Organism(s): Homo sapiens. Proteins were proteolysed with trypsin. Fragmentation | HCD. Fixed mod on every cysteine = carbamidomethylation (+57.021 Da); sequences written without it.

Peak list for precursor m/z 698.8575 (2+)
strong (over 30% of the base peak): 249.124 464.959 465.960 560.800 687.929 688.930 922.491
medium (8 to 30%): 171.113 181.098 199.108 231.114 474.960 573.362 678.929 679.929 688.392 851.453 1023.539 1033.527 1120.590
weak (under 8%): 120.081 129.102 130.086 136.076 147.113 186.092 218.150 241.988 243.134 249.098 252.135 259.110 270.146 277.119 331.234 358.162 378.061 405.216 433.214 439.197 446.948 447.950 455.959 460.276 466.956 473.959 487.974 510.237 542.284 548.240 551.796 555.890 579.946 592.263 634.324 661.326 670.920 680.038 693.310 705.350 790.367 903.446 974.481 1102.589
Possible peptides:
* EFPTAYDLEIAK, near certain, 99%
Calculated monoisotopic mass: 1395.6922 Da; Precursor error: +5.9 ppm; Taxon: Homo sapiens; Order not fixed by the main ion series: E1-F2
Peak labels:
| m/z | ion |
|---|---|
| 120.081 | immonium F |
| 129.102 | y1-H2O |
| 130.086 | y1-NH3 |
| 136.076 | immonium Y |
| 147.113 | y1 |
| 218.150 | y2 |
| 249.124 | a2 |
| 252.135 | internal PTA-H2O |
| 259.110 | b2-H2O |
| 270.146 | internal PTA |
| 277.119 | b2 |
| 331.234 | y3 |
| 358.162 | internal DLE |
| 460.276 | y4 |
| 548.240 | internal PTAYD |
| 551.796 | y10-H2O++ |
| 560.800 | y10++ |
| 573.362 | y5 |
| 661.326 | internal PTAYDL |
| 688.392 | y6 |
| 851.453 | y7 |
| 922.491 | y8 |
| 1023.539 | y9 |
| 1102.589 | y10-H2O |
| 1120.590 | y10 |